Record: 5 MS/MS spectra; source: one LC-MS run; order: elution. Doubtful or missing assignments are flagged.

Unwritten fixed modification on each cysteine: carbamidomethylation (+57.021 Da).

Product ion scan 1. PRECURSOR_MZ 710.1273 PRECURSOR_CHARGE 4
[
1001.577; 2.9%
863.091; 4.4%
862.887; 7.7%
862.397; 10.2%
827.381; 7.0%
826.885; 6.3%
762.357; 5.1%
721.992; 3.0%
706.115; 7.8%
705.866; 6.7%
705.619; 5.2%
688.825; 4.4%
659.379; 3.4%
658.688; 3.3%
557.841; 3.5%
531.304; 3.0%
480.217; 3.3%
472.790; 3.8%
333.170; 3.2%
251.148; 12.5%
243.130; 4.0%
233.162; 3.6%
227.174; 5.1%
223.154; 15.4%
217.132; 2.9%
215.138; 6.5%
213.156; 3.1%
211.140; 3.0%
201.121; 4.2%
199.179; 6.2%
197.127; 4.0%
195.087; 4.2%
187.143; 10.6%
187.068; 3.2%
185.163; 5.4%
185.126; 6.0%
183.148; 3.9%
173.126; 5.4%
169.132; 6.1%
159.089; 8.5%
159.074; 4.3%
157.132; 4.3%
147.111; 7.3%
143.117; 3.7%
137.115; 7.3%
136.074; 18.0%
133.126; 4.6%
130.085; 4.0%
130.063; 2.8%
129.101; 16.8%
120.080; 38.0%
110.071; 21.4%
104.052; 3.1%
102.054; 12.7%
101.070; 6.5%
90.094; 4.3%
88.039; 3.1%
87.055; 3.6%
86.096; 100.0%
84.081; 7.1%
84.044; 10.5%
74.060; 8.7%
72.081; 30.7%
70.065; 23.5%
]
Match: HINDSAPEVRDAAFEALGTALKVVGEK [90%]
Precursor mass error: +2.9 ppm
Residues whose order the peaks leave open: H1-I2, N3-D4, S5-A13, L17-G18, T19-K22, G25-E26
Interpreted peaks:
[
1001.577; 2.9% [unknown]
863.091; 4.4% [unknown]
862.887; 7.7% [unknown]
862.397; 10.2% [b16++]
827.381; 7.0% [b15++ isotope]
826.885; 6.3% [b15++]
762.357; 5.1% [b14++]
721.992; 3.0% [unknown]
706.115; 7.8% [prec-NH3++++ isotope]
705.866; 6.7% [prec-NH3++++]
705.619; 5.2% [prec-H2O++++]
688.825; 4.4% [b13++]
659.379; 3.4% [unknown]
658.688; 3.3% [unknown]
557.841; 3.5% [y11++]
531.304; 3.0% [y5]
480.217; 3.3% [b4]
472.790; 3.8% [y9++]
333.170; 3.2% [y3]
251.148; 12.5% [b2]
243.130; 4.0% [unknown]
233.162; 3.6% [unknown]
227.174; 5.1% [unknown]
223.154; 15.4% [a2]
217.132; 2.9% [unknown]
215.138; 6.5% [unknown]
213.156; 3.1% [unknown]
211.140; 3.0% [unknown]
201.121; 4.2% [unknown]
199.179; 6.2% [unknown]
197.127; 4.0% [unknown]
195.087; 4.2% [unknown]
187.143; 10.6% [unknown]
187.068; 3.2% [internal-DA]
185.163; 5.4% [unknown]
185.126; 6.0% [internal-AL]
183.148; 3.9% [unknown]
173.126; 5.4% [unknown]
169.132; 6.1% [unknown]
159.089; 8.5% [unknown]
159.074; 4.3% [internal-SA]
157.132; 4.3% [internal-AL-CO]
147.111; 7.3% [y1]
143.117; 3.7% [unknown]
137.115; 7.3% [unknown]
136.074; 18.0% [unknown]
133.126; 4.6% [unknown]
130.085; 4.0% [y1-NH3]
130.063; 2.8% [unknown]
129.101; 16.8% [y1-H2O]
120.080; 38.0% [imm. F]
110.071; 21.4% [imm. H]
104.052; 3.1% [unknown]
102.054; 12.7% [imm. E]
101.070; 6.5% [unknown]
90.094; 4.3% [unknown]
88.039; 3.1% [imm. D]
87.055; 3.6% [imm. N]
86.096; 100.0% [imm. L/I]
84.081; 7.1% [imm. K-NH3]
84.044; 10.5% [imm. E-H2O]
74.060; 8.7% [y1++]
72.081; 30.7% [imm. V]
70.065; 23.5% [imm. P]
]

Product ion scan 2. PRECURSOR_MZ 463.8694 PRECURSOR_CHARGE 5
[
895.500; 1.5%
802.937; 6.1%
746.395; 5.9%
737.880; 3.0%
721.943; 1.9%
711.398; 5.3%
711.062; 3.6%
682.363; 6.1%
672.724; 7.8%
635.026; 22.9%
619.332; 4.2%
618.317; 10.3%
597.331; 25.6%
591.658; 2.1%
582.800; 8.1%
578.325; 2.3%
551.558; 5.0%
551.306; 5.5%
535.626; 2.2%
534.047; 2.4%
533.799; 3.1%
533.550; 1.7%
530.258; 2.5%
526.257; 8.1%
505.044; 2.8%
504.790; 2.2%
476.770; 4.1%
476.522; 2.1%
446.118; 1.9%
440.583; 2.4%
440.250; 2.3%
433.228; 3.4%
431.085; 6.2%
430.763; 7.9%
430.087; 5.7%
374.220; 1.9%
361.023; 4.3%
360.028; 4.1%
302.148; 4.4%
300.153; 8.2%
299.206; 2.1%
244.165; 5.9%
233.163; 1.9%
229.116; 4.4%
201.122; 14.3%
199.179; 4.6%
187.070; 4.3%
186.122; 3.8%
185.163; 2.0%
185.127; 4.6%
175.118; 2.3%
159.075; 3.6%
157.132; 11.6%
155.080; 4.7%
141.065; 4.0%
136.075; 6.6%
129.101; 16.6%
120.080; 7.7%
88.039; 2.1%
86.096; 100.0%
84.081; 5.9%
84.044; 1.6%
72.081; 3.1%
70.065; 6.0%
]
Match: LADLLGKIQKALGEYLERER [99%]
Precursor mass error: +4.2 ppm
Residues whose order the peaks leave open: L1-A2, G13-E14, Y15-E19
Interpreted peaks:
[
895.500; 1.5% [y15++]
802.937; 6.1% [y13++]
746.395; 5.9% [y12++]
737.880; 3.0% [y12-NH3++]
721.943; 1.9% [unknown]
711.398; 5.3% [y18+++ isotope]
711.062; 3.6% [y18+++]
682.363; 6.1% [y11++]
672.724; 7.8% [y17+++]
635.026; 22.9% [y16+++]
619.332; 4.2% [unknown]
618.317; 10.3% [y10++]
597.331; 25.6% [y15+++]
591.658; 2.1% [unknown]
582.800; 8.1% [y9++]
578.325; 2.3% [y14+++]
551.558; 5.0% [unknown]
551.306; 5.5% [unknown]
535.626; 2.2% [y13+++]
534.047; 2.4% [unknown]
533.799; 3.1% [unknown]
533.550; 1.7% [unknown]
530.258; 2.5% [unknown]
526.257; 8.1% [y8++]
505.044; 2.8% [unknown]
504.790; 2.2% [unknown]
476.770; 4.1% [unknown]
476.522; 2.1% [unknown]
446.118; 1.9% [unknown]
440.583; 2.4% [unknown]
440.250; 2.3% [unknown]
433.228; 3.4% [y6++]
431.085; 6.2% [unknown]
430.763; 7.9% [unknown]
430.087; 5.7% [unknown]
374.220; 1.9% [unknown]
361.023; 4.3% [unknown]
360.028; 4.1% [unknown]
302.148; 4.4% [unknown]
300.153; 8.2% [b3]
299.206; 2.1% [internal-LGK]
244.165; 5.9% [unknown]
233.163; 1.9% [unknown]
229.116; 4.4% [internal-DL]
201.122; 14.3% [internal-DL-CO]
199.179; 4.6% [unknown]
187.070; 4.3% [internal-AD]
186.122; 3.8% [internal-GK]
185.163; 2.0% [unknown]
185.127; 4.6% [b2]
175.118; 2.3% [y1]
159.075; 3.6% [internal-AD-CO]
157.132; 11.6% [a2]
155.080; 4.7% [unknown]
141.065; 4.0% [unknown]
136.075; 6.6% [imm. Y]
129.101; 16.6% [unknown]
120.080; 7.7% [unknown]
88.039; 2.1% [imm. D]
86.096; 100.0% [imm. L/I]
84.081; 5.9% [imm. K-NH3]
84.044; 1.6% [imm. E-H2O]
72.081; 3.1% [unknown]
70.065; 6.0% [unknown]
]

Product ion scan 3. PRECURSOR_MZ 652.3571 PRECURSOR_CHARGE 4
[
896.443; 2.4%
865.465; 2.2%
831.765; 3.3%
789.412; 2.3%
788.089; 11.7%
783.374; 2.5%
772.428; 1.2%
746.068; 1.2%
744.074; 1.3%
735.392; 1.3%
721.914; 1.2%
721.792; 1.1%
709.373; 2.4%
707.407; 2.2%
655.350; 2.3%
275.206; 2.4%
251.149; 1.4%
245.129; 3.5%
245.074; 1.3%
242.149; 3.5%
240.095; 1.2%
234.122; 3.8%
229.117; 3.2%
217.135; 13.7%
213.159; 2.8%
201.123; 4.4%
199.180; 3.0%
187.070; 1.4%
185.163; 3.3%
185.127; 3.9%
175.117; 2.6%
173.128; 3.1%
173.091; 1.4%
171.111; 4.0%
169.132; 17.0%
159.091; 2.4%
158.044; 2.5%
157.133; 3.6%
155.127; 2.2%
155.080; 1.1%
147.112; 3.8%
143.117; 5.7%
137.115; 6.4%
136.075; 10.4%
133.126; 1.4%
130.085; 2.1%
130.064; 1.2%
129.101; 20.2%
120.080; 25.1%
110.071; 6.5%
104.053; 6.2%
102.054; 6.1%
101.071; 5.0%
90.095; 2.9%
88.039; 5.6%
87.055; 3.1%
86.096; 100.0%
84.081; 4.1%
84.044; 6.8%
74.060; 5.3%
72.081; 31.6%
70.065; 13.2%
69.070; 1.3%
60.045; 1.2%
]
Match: LMDEFKIGELFSKFYGELALKK [60%] or another sequence or form [40%]
Interpreted peaks:
[
896.443; 2.4% [unknown]
865.465; 2.2% [y15++]
831.765; 3.3% [y21+++]
789.412; 2.3% [unknown]
788.089; 11.7% [y20+++]
783.374; 2.5% [unknown]
772.428; 1.2% [y13++]
746.068; 1.2% [unknown]
744.074; 1.3% [unknown]
735.392; 1.3% [unknown]
721.914; 1.2% [unknown]
721.792; 1.1% [unknown]
709.373; 2.4% [unknown]
707.407; 2.2% [unknown]
655.350; 2.3% [unknown]
275.206; 2.4% [y2]
251.149; 1.4% [unknown]
245.129; 3.5% [b2]
245.074; 1.3% [internal-DE]
242.149; 3.5% [unknown]
240.095; 1.2% [unknown]
234.122; 3.8% [unknown]
229.117; 3.2% [unknown]
217.135; 13.7% [a2]
213.159; 2.8% [unknown]
201.123; 4.4% [unknown]
199.180; 3.0% [unknown]
187.070; 1.4% [internal-GE]
185.163; 3.3% [unknown]
185.127; 3.9% [internal-LA]
175.117; 2.6% [unknown]
173.128; 3.1% [unknown]
173.091; 1.4% [unknown]
171.111; 4.0% [internal-IG]
169.132; 17.0% [unknown]
159.091; 2.4% [unknown]
158.044; 2.5% [unknown]
157.133; 3.6% [internal-LA-CO]
155.127; 2.2% [unknown]
155.080; 1.1% [unknown]
147.112; 3.8% [y1]
143.117; 5.7% [internal-IG-CO]
137.115; 6.4% [unknown]
136.075; 10.4% [imm. Y]
133.126; 1.4% [unknown]
130.085; 2.1% [y1-NH3]
130.064; 1.2% [unknown]
129.101; 20.2% [y1-H2O]
120.080; 25.1% [imm. F]
110.071; 6.5% [unknown]
104.053; 6.2% [imm. M]
102.054; 6.1% [imm. E]
101.071; 5.0% [unknown]
90.095; 2.9% [unknown]
88.039; 5.6% [imm. D]
87.055; 3.1% [unknown]
86.096; 100.0% [imm. L/I]
84.081; 4.1% [imm. K-NH3]
84.044; 6.8% [imm. E-H2O]
74.060; 5.3% [y1++]
72.081; 31.6% [unknown]
70.065; 13.2% [unknown]
69.070; 1.3% [unknown]
60.045; 1.2% [imm. S]
]

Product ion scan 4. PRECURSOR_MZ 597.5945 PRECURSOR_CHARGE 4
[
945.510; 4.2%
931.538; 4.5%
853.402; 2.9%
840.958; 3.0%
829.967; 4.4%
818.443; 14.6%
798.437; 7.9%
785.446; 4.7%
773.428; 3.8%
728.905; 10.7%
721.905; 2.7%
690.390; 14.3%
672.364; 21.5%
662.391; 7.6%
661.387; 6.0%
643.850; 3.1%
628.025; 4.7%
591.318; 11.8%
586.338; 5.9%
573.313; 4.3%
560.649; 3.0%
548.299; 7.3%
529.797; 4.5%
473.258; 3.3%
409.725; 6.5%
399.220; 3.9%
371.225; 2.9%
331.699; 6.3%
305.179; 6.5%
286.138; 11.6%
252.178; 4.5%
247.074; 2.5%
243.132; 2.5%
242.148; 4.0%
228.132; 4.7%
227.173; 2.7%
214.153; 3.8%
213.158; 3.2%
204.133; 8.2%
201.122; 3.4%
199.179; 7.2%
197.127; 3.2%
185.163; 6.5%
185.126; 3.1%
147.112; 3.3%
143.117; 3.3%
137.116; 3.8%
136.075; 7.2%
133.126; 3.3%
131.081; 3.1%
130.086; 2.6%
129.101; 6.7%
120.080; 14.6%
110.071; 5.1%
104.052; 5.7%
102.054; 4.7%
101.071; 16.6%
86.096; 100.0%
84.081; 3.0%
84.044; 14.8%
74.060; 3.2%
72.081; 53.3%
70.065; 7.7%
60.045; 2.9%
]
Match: IRFSSVQLLGDLLFHISGVTGK [99%]
Precursor mass error: +4.9 ppm
Residues whose order the peaks leave open: I1-S5, S17-V19
Interpreted peaks:
[
945.510; 4.2% [y9]
931.538; 4.5% [b8]
853.402; 2.9% [unknown]
840.958; 3.0% [y16-NH3++]
829.967; 4.4% [unknown]
818.443; 14.6% [b7]
798.437; 7.9% [y8]
785.446; 4.7% [y15++]
773.428; 3.8% [unknown]
728.905; 10.7% [y14++]
721.905; 2.7% [b13++]
690.390; 14.3% [b6]
672.364; 21.5% [y13++]
662.391; 7.6% [a6]
661.387; 6.0% [y7]
643.850; 3.1% [y12++]
628.025; 4.7% [unknown]
591.318; 11.8% [b5]
586.338; 5.9% [y11++]
573.313; 4.3% [b5-H2O]
560.649; 3.0% [unknown]
548.299; 7.3% [y6]
529.797; 4.5% [y10++]
473.258; 3.3% [y9++]
409.725; 6.5% [b7++]
399.220; 3.9% [internal-LLGD]
371.225; 2.9% [unknown]
331.699; 6.3% [unknown]
305.179; 6.5% [y3]
286.138; 11.6% [internal-LGD]
252.178; 4.5% [b2-H2O]
247.074; 2.5% [unknown]
243.132; 2.5% [unknown]
242.148; 4.0% [internal-QL]
228.132; 4.7% [internal-VQ]
227.173; 2.7% [internal-LL]
214.153; 3.8% [internal-QL-CO]
213.158; 3.2% [unknown]
204.133; 8.2% [y2]
201.122; 3.4% [internal-IS]
199.179; 7.2% [internal-LL-CO]
197.127; 3.2% [unknown]
185.163; 6.5% [unknown]
185.126; 3.1% [unknown]
147.112; 3.3% [y1]
143.117; 3.3% [unknown]
137.116; 3.8% [unknown]
136.075; 7.2% [unknown]
133.126; 3.3% [unknown]
131.081; 3.1% [unknown]
130.086; 2.6% [y1-NH3]
129.101; 6.7% [y1-H2O]
120.080; 14.6% [imm. F]
110.071; 5.1% [imm. H]
104.052; 5.7% [unknown]
102.054; 4.7% [unknown]
101.071; 16.6% [imm. Q]
86.096; 100.0% [imm. L/I]
84.081; 3.0% [imm. K-NH3]
84.044; 14.8% [imm. Q-NH3]
74.060; 3.2% [y1++]
72.081; 53.3% [imm. V]
70.065; 7.7% [unknown]
60.045; 2.9% [imm. S]
]

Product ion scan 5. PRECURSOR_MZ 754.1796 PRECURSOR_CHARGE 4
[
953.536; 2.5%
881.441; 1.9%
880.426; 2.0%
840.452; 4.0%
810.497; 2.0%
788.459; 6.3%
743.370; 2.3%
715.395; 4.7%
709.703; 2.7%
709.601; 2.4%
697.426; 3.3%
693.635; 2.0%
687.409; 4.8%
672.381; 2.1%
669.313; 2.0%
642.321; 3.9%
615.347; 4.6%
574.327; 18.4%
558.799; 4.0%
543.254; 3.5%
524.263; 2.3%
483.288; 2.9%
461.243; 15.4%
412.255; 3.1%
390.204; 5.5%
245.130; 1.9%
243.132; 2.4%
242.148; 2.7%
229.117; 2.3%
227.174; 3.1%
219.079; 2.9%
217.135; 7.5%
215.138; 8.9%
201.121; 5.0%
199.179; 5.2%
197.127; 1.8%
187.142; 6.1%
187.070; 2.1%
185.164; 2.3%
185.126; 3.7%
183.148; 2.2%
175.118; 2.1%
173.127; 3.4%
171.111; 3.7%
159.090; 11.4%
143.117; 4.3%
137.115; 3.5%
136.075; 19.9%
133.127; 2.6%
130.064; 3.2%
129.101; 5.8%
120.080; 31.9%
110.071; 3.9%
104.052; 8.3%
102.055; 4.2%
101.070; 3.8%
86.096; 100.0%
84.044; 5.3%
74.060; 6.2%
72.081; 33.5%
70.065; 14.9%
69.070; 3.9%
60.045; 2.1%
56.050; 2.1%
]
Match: GLVREDAVLYLLEIPKGEMVTILAQSR [90%]
Precursor mass error: +7.0 ppm
Residues whose order the peaks leave open: G1-L2, V3-V8, L12-I14, P15-V20, Q25-S26
Interpreted peaks:
[
953.536; 2.5% [b9]
881.441; 1.9% [unknown]
880.426; 2.0% [unknown]
840.452; 4.0% [b8]
810.497; 2.0% [unknown]
788.459; 6.3% [y7]
743.370; 2.3% [unknown]
715.395; 4.7% [y13++]
709.703; 2.7% [unknown]
709.601; 2.4% [unknown]
697.426; 3.3% [unknown]
693.635; 2.0% [unknown]
687.409; 4.8% [y6]
672.381; 2.1% [unknown]
669.313; 2.0% [unknown]
642.321; 3.9% [internal-PKGEMV]
615.347; 4.6% [b11++]
574.327; 18.4% [y5]
558.799; 4.0% [b10++]
543.254; 3.5% [internal-PKGEM]
524.263; 2.3% [unknown]
483.288; 2.9% [unknown]
461.243; 15.4% [y4]
412.255; 3.1% [unknown]
390.204; 5.5% [y3]
245.130; 1.9% [unknown]
243.132; 2.4% [internal-LE]
242.148; 2.7% [unknown]
229.117; 2.3% [unknown]
227.174; 3.1% [internal-LL]
219.079; 2.9% [unknown]
217.135; 7.5% [unknown]
215.138; 8.9% [internal-TI]
201.121; 5.0% [internal-VT]
199.179; 5.2% [internal-LL-CO]
197.127; 1.8% [internal-TI-H2O]
187.142; 6.1% [internal-TI-CO]
187.070; 2.1% [internal-DA]
185.164; 2.3% [unknown]
185.126; 3.7% [internal-LA]
183.148; 2.2% [unknown]
175.118; 2.1% [y1]
173.127; 3.4% [internal-VT-CO]
171.111; 3.7% [b2]
159.090; 11.4% [unknown]
143.117; 4.3% [a2]
137.115; 3.5% [unknown]
136.075; 19.9% [imm. Y]
133.127; 2.6% [unknown]
130.064; 3.2% [unknown]
129.101; 5.8% [unknown]
120.080; 31.9% [unknown]
110.071; 3.9% [unknown]
104.052; 8.3% [imm. M]
102.055; 4.2% [imm. E]
101.070; 3.8% [imm. Q]
86.096; 100.0% [imm. L/I]
84.044; 5.3% [imm. E-H2O]
74.060; 6.2% [imm. T]
72.081; 33.5% [imm. V]
70.065; 14.9% [imm. P]
69.070; 3.9% [unknown]
60.045; 2.1% [imm. S]
56.050; 2.1% [unknown]
]

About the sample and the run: The sample comes from Homo sapiens. Conditions of this sample: strain: U2OS; material: cells; method: SILAC labelling, Q Exactive. The proteins were cleaved with trypsin. For these spectra the fragmentation method was HCD.